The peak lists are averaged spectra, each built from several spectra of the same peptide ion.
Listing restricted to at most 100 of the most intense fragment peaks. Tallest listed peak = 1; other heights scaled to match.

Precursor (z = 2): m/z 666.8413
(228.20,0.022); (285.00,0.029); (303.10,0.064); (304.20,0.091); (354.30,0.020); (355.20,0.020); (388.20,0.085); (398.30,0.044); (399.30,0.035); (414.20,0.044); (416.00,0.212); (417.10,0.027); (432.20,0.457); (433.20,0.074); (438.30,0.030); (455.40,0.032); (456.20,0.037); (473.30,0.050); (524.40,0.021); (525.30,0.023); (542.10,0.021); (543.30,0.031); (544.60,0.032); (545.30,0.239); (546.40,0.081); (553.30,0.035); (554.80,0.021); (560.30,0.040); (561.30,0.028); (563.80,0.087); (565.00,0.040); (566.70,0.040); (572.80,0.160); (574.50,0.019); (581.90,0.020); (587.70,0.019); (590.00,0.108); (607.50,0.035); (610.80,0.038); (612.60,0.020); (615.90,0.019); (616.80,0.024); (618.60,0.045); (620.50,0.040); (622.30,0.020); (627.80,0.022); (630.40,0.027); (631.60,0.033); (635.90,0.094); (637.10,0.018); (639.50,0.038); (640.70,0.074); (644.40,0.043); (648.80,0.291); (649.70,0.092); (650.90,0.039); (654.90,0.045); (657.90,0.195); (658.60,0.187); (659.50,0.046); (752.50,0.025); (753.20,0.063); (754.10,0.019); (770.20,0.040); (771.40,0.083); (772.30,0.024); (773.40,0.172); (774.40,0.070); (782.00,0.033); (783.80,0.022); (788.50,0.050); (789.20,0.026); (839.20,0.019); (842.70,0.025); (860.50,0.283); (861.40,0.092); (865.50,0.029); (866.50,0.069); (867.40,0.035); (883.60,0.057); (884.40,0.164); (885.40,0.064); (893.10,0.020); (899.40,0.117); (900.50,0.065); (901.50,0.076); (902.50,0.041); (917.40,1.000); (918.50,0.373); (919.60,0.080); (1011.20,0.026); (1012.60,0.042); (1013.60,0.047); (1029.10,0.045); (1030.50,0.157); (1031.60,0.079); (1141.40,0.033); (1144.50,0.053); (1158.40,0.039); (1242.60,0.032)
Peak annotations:
303.10	b3+
304.20	y2+
388.20	a4+
398.30	b4-H2O+
414.20	y3-H2O+
416.00	b4+
417.10	b4+ isotope
432.20	y3+
433.20	y3+ isotope
456.20	b5-NH3+
473.30	b5+
543.30	b6-NH3+
545.30	y4+
546.40	y4+ isotope
560.30	b6+
563.80	y10-H2O++
572.80	y10++
657.90	precursor-H2O++
771.40	b8-NH3+
772.30	b8-NH3+ isotope
773.40	y6+
774.40	y6+ isotope
788.50	b8+
860.50	y7+
861.40	y7+ isotope
884.40	b9-NH3+
885.40	b9-NH3+ isotope
899.40	y8-H2O+
901.50	b9+
902.50	b9+ isotope
917.40	y8+
918.50	y8+ isotope
1013.60	y9-NH3+
1030.50	y9+
1031.60	y9+ isotope
1144.50	y10+
1158.40	b11+
Candidate sequences:
#1 TSNLGSDLIQER	0.99
PTMs: none; Calculated monoisotopic mass: 1331.6681 Da; Bonds covered: 9 of 11; Species: Escherichia coli; Order not shown by the fragments: T1-S2, D7-L8

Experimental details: Sample species: Escherichia coli. Fragmentation | CID. The fragment scans are low resolution (about ±0.5 m/z).